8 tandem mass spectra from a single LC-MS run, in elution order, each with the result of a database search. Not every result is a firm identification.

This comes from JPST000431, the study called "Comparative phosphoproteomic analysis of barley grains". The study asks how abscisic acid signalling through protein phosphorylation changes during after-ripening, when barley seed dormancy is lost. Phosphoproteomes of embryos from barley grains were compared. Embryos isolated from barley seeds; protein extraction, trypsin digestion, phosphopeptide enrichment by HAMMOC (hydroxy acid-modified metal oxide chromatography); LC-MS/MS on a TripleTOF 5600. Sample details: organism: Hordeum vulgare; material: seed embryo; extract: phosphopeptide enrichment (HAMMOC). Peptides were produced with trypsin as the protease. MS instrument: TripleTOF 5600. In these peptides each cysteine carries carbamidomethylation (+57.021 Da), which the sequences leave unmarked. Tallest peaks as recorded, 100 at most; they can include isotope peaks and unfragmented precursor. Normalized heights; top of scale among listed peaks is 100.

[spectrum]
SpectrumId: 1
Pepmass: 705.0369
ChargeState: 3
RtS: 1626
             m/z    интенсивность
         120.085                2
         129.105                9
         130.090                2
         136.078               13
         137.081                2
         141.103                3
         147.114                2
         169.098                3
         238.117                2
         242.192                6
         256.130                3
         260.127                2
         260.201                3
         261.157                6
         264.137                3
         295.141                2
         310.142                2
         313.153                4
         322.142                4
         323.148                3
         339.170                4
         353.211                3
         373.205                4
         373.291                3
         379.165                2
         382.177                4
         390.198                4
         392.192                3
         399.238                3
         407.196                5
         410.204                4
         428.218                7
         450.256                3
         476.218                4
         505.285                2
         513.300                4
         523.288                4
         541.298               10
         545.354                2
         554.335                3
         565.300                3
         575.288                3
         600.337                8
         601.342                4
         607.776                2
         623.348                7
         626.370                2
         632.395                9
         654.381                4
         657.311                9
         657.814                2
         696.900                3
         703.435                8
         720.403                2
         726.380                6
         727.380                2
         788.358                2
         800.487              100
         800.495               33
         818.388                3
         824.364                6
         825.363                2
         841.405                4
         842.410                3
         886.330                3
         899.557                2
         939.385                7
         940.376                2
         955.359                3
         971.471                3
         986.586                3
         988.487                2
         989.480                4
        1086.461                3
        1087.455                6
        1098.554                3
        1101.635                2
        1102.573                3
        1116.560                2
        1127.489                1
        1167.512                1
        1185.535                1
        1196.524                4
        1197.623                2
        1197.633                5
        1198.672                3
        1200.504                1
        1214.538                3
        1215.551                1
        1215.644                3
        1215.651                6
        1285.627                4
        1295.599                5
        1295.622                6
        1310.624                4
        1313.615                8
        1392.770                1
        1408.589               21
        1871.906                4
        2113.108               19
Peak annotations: 147.114 y(1) | 260.201 y(2) | 632.395 y(6) | 703.435 y(7) | 800.487 y(8) | 899.557 y(9) | 986.586 y(10) | 1101.635 y(11) | 1198.672 y(12) | 1392.770 y(14) | 696.900 y(14)++ | 1871.906 y(18) | 554.335 b(5) | 818.388 b(7) | 1214.538 b(11) | 607.776 b(11)++ | 1313.615 b(12) | 657.311 b(12)++ | 623.348 b(6)-H3PO4 | 720.403 b(7)-H3PO4 | 1116.560 b(11)-H3PO4 | 1196.524 b(11)-H2O | 1215.644 b(12)-H3PO4 | 1295.599 b(12)-H2O | 1285.627 a(12) | 2113.108 prec | 238.117 internal PAS-H2O | 256.130 internal PAS | 295.141 internal PSQ-H2O | 310.142 internal PPD | 313.153 internal PSQ | 407.196 internal PPPD | 428.218 internal PASTA | 541.298 internal PASTAL | 657.814 b(12)++ M+1 | 1215.551 b(11) M+1
Candidates:
- KLPSQS(ph)PPPDSVPASTALIK - 0.95
Modifications: phosphorylation on S6
Molecular formula: C91H154N23O32P
Precursor neutral mass: 2112.089 Da

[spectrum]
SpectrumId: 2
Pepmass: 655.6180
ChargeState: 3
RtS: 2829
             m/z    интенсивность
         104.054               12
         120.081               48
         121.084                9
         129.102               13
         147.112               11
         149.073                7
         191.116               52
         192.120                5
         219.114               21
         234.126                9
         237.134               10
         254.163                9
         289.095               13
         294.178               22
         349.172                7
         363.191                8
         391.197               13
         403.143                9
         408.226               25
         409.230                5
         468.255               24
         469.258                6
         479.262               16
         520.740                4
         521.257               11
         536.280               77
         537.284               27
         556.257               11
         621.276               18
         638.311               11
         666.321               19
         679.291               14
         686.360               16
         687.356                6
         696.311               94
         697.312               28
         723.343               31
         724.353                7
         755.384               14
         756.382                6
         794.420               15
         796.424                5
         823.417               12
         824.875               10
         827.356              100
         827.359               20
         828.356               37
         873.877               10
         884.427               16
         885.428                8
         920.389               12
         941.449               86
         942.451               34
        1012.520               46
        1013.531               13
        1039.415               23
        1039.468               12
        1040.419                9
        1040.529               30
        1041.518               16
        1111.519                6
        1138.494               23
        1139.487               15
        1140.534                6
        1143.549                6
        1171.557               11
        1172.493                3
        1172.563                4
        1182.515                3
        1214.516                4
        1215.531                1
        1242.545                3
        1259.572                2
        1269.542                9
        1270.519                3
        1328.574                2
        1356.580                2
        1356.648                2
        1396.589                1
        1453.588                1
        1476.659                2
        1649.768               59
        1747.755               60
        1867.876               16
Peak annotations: 147.112 y(1) | 294.178 y(2) | 408.226 y(3) | 479.262 y(4) | 536.280 y(5) | 696.311 y(6) | 827.356 y(7) | 873.877 y(15)++ | 219.114 b(2) | 686.360 b(6) | 1039.415 b(9) | 1138.494 b(10) | 1269.542 b(11) | 129.102 y(1)-H2O | 391.197 y(3)-NH3 | 679.291 y(6)-NH3 | 824.875 y(15)-H3PO4++ | 755.384 b(7)-H3PO4 | 884.427 b(8)-H3PO4 | 941.449 b(9)-H3PO4 | 1040.529 b(10)-H3PO4 | 1171.557 b(11)-H3PO4 | 191.116 a(2) | 254.163 internal PR | 289.095 internal CGA | 468.255 internal PRVD | 104.054 imm M | 120.081 imm F | 121.084 imm F M+1 | 192.120 a(2) M+1 | 409.230 y(3) M+1 | 469.258 internal PRVD M+1 | 537.284 y(5) M+1 | 697.312 y(6) M+1 | 756.382 b(7)-H3PO4 M+1 | 828.356 y(7) M+1 | 885.428 b(8)-H3PO4 M+1 | 942.451 b(9)-H3PO4 M+1 | 1040.419 b(9) M+1 | 1172.563 b(11)-H3PO4 M+1
Candidates:
- AFPRVDS(ph)EGVMCGANFK - 0.99
Modifications: phosphorylation on S7
Molecular formula: C81H126N23O28PS2
Precursor neutral mass: 1963.832 Da

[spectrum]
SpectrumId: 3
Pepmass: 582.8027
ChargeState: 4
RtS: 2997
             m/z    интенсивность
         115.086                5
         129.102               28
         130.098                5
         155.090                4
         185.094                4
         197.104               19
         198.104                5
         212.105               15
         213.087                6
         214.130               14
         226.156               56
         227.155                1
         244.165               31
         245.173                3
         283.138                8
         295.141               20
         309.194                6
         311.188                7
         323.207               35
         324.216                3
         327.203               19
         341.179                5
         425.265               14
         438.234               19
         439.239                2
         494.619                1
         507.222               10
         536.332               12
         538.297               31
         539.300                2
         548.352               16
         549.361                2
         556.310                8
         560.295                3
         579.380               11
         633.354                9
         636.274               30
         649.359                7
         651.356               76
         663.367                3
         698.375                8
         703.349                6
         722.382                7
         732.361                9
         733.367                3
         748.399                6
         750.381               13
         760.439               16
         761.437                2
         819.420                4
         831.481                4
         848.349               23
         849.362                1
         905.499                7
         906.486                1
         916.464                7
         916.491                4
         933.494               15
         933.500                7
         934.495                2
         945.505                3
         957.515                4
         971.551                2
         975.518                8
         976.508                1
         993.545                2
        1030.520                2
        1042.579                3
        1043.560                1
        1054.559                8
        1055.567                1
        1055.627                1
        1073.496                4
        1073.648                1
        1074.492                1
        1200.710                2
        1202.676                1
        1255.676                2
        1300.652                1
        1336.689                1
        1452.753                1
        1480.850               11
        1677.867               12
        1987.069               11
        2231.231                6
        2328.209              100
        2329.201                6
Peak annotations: 244.165 y(2) | 636.274 y(5) | 848.349 y(7) | 1073.496 y(9) | 1677.867 y(15) | 214.130 b(2) | 311.188 b(3) | 536.332 b(5) | 651.356 b(6) | 748.399 b(7) | 933.494 b(9) | 1255.676 b(12) | 1480.850 b(14) | 129.102 y(1)-H2O | 226.156 y(2)-H2O | 327.203 y(3)-H3PO4 | 538.297 y(5)-H3PO4 | 750.381 y(7)-H3PO4 | 975.518 y(9)-H3PO4 | 649.359 y(12)-H3PO4++ | 197.104 b(2)-NH3 | 633.354 b(6)-H2O | 916.464 b(9)-NH3 | 1987.069 b(19)-H3PO4 | 905.499 a(9) | 212.105 internal PN | 213.087 internal DP | 283.138 internal PNA | 323.207 internal PPK | 341.179 internal PKD | 438.234 internal PPKD | 548.352 internal PPKPK | 439.239 internal PPKD M+1 | 539.300 y(5)-H3PO4 M+1 | 549.361 internal PPKPK M+1 | 934.495 b(9) M+1 | 1074.492 y(9) M+1
Candidates:
- GRPPKDPNAPPKPKPDPNT(ph)PK - 0.99
Modifications: phosphorylation on T19
Molecular formula: C100H163N30O32P
Precursor neutral mass: 2327.182 Da

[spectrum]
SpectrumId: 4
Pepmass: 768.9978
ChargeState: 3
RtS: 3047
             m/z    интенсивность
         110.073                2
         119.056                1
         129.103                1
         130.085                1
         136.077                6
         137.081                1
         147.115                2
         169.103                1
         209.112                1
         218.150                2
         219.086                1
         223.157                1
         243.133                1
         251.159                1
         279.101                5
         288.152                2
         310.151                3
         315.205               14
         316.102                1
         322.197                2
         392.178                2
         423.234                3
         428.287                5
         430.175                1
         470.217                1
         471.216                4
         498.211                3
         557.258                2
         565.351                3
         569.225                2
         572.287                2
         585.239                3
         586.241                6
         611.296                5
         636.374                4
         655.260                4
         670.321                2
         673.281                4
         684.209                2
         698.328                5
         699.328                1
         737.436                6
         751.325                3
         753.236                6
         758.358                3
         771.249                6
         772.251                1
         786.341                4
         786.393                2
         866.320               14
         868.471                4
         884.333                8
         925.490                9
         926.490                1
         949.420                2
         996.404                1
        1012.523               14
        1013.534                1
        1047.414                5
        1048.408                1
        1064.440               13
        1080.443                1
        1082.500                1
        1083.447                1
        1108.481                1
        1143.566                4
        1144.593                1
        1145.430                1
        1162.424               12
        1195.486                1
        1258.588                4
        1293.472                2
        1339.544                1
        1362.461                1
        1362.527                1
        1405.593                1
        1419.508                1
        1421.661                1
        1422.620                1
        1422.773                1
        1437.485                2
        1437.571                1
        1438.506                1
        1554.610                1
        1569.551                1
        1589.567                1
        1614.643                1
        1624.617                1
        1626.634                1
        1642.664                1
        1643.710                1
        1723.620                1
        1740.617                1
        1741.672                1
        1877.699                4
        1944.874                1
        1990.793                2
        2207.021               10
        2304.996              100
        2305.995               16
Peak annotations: 147.115 y(1) | 218.150 y(2) | 315.205 y(3) | 428.287 y(4) | 565.351 y(5) | 636.374 y(6) | 737.436 y(7) | 868.471 y(8) | 925.490 y(9) | 1012.523 y(10) | 1143.566 y(11) | 572.287 y(11)++ | 1258.588 y(12) | 1421.661 y(13) | 288.152 b(2) | 684.209 b(5) | 771.249 b(6) | 884.333 b(7) | 1047.414 b(8) | 1162.424 b(9) | 1293.472 b(10) | 1740.617 b(15) | 1877.699 b(16) | 1990.793 b(17) | 129.103 y(1)-H2O | 130.085 y(1)-NH3 | 471.216 b(4)-H3PO4 | 586.241 b(5)-H3PO4 | 673.281 b(6)-H3PO4 | 753.236 b(6)-H2O | 786.341 b(7)-H3PO4 | 866.320 b(7)-H2O | 949.420 b(8)-H3PO4 | 1064.440 b(9)-H3PO4 | 1195.486 b(10)-H3PO4 | 1362.461 b(11)-H2O | 1339.544 b(12)-H3PO4 | 1419.508 b(12)-H2O | 1642.664 b(15)-H3PO4 | 1723.620 b(15)-NH3 | 2304.996 prec | 310.151 internal TAH | 423.234 internal TAHL | 110.073 imm H | 136.077 imm Y | 137.081 imm Y M+1 | 772.251 b(6) M+1 | 926.490 y(9) M+1 | 1013.534 y(10) M+1 | 2305.995 prec M+1
Candidates:
- RMNS(ph)DSIYDMSGMTAHLPAK - 0.99
Modifications: phosphorylation on S4
Molecular formula: C92H150N27O34PS3
Precursor neutral mass: 2303.972 Da

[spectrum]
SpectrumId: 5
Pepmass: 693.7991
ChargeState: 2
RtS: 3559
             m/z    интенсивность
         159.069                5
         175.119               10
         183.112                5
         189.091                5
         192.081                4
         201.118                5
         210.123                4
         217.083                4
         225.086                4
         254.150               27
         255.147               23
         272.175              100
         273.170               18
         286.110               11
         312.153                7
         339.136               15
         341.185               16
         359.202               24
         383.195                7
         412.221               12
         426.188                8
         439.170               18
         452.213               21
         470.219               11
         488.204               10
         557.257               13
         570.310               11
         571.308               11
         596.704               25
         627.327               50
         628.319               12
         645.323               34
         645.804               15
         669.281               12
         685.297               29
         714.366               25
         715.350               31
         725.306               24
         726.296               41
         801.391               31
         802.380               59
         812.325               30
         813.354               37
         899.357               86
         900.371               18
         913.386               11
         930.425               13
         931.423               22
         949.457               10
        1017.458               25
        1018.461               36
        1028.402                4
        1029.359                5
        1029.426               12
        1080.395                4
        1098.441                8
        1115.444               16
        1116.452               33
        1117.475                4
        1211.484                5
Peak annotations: 175.119 y(1) | 272.175 y(2) | 439.170 y(3) | 725.306 y(7) | 812.325 y(8) | 899.357 y(9) | 1028.402 y(10) | 1115.444 b(12) | 255.147 y(2)-NH3 | 570.310 y(6)-H3PO4 | 627.327 y(7)-H3PO4 | 714.366 y(8)-H3PO4 | 801.391 y(9)-H3PO4 | 1211.484 y(12)-NH3 | 254.150 b(3)-H2O | 341.185 b(4)-H2O | 470.219 b(5)-H2O | 557.257 b(6)-H2O | 930.425 b(11)-H2O | 1017.458 b(12)-H3PO4 | 685.297 prec-NH3++ | 217.083 internal SE
Candidates:
- GTLSESSGGTAS(ph)PR - 0.85
- GTLSESSGGT(ph)ASPR - 0.10
The fragments leave the site open.
Modifications: phosphorylation on S12
Molecular formula: C51H88N17O26P
Precursor neutral mass: 1385.584 Da

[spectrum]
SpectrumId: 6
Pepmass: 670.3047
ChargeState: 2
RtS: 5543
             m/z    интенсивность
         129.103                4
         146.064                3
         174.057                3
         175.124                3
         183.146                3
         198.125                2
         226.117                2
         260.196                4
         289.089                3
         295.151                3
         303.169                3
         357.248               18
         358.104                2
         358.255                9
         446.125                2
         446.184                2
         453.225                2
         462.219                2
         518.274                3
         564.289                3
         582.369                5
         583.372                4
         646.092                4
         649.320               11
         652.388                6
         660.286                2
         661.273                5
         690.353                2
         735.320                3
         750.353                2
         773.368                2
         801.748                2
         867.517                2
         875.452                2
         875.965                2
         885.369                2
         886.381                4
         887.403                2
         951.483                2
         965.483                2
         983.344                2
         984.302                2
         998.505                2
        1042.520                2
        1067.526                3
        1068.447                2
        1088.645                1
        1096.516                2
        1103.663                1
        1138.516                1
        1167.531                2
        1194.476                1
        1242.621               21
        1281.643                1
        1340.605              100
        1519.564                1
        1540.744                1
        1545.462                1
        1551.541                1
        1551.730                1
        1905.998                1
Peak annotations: 260.196 y(2) | 357.248 y(3) | 582.369 y(5) | 174.057 b(1) | 289.089 b(2) | 983.344 b(8) | 129.103 y(1)-H2O | 358.104 b(3)-H2O | 885.369 b(8)-H3PO4 | 146.064 a(1) | 358.255 y(3) M+1
Candidates:
- (ac)-MDSSKS(ph)PQPLK - 0.80
- (ac)-MDS(ph)SKSPQPLK - 0.10
The fragments leave the site open.
Precursor neutral mass: 1338.595 Da

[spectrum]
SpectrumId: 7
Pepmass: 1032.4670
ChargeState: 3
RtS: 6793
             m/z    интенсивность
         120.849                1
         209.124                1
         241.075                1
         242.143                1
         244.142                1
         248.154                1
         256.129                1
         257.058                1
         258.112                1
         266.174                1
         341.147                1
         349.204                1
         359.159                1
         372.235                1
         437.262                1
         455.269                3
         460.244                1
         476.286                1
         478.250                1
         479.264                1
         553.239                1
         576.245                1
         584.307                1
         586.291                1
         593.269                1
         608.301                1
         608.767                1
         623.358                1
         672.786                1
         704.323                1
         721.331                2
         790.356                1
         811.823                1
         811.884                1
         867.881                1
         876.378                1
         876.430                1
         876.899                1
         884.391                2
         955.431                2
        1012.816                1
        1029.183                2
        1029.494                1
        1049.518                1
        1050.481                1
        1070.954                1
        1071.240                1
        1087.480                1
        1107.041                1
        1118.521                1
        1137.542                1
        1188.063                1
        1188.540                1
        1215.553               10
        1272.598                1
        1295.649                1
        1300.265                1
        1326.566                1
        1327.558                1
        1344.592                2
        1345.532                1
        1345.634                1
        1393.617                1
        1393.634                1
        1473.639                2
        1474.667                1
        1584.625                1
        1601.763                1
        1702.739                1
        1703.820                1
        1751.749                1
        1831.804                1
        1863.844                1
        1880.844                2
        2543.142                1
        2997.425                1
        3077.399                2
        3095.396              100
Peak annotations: 349.204 y(3) | 478.250 y(4) | 593.269 y(5) | 884.391 y(7) | 955.431 y(8) | 1118.521 y(9) | 1215.553 y(10) | 1344.592 y(11) | 1473.639 y(12) | 1702.739 y(14) | 1831.804 y(15) | 2543.142 y(22) | 244.142 b(2) | 372.235 b(3) | 553.239 b(4) | 721.331 b(6) | 1049.518 b(9) | 1393.634 b(12) | 811.884 b(14)++ | 1880.844 b(16) | 460.244 y(4)-H2O | 576.245 y(5)-NH3 | 1326.566 y(11)-H2O | 455.269 b(4)-H3PO4 | 623.358 b(6)-H3PO4 | 704.323 b(6)-NH3 | 790.356 b(7)-H2O | 1295.649 b(12)-H3PO4 | 867.881 b(15)-NH3++ | 1863.844 b(16)-NH3 | 3095.396 prec | 256.129 internal PAS | 341.147 internal QET-H2O | 359.159 internal QET | 584.307 internal PASLQS | 1327.558 y(11)-H2O M+1
Candidates:
- RSKT(ph)PASLQSQETQEEPYAYQDETTK - 0.65
- RSKTPAS(ph)LQSQETQEEPYAYQDETTK - 0.20
- something else - 0.15
The fragments leave the site open.
Precursor neutral mass: 3094.379 Da

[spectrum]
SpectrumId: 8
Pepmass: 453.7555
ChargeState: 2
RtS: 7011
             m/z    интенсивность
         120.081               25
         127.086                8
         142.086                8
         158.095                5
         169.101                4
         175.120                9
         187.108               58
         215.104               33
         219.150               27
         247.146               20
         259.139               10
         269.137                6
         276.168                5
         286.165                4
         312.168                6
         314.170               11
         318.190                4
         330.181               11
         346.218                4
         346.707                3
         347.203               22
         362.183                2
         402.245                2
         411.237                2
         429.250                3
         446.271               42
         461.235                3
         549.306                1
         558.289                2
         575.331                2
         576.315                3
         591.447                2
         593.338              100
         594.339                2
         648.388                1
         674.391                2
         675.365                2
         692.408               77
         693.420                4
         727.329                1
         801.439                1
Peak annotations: 175.120 y(1) | 593.338 y(5) | 692.408 y(6) | 346.707 y(6)++ | 215.104 b(2) | 314.170 b(3) | 158.095 y(1)-NH3 | 575.331 y(5)-H2O | 576.315 y(5)-NH3 | 674.391 y(6)-H2O | 187.108 a(2) | 120.081 imm F | 594.339 y(5) M+1
Candidates:
- DVVSFLAR - 0.65
- DVVFSLAR - 0.20
- something else - 0.15
Two adjacent residues could be the other way round.
Precursor neutral mass: 905.496 Da